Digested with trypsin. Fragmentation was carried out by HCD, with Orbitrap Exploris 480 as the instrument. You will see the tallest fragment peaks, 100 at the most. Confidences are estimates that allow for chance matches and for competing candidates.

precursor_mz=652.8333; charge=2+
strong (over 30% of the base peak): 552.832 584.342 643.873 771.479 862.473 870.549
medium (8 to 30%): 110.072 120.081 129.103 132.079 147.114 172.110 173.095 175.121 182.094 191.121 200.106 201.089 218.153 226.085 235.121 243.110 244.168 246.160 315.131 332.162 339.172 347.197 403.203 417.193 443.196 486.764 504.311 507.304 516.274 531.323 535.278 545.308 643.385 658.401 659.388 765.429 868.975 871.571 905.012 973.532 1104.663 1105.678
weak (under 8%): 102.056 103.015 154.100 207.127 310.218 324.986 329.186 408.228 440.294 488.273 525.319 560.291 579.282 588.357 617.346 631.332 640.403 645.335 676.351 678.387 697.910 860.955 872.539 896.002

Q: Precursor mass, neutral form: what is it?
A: Take the m/z, subtract 1.00728, multiply what remains by 2, and you get 1303.652 Da.

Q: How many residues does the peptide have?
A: 12 amino acid residues.

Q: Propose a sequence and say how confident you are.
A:
  AENQPSFAIEAK (99%)

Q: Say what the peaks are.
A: 147.114 [y1], 218.153 [y2], 347.197 [y3], 531.323 [y5], 678.387 [y6], 765.429 [y7], 862.473 [y8], 201.089 [b2], 315.131 [b3], 443.196 [b4], 129.103 [y1-H2O], 329.186 [y3-H2O], 486.764 [y9-H2O++], 173.095 [a2], 332.162 [internal PSF], 403.203 [internal PSFA], 645.335 [internal PSFAIE], 102.056 [E immonium], 120.081 [F immonium]

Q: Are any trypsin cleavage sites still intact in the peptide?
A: Zero.

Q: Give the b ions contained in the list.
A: b2, b3 and b4.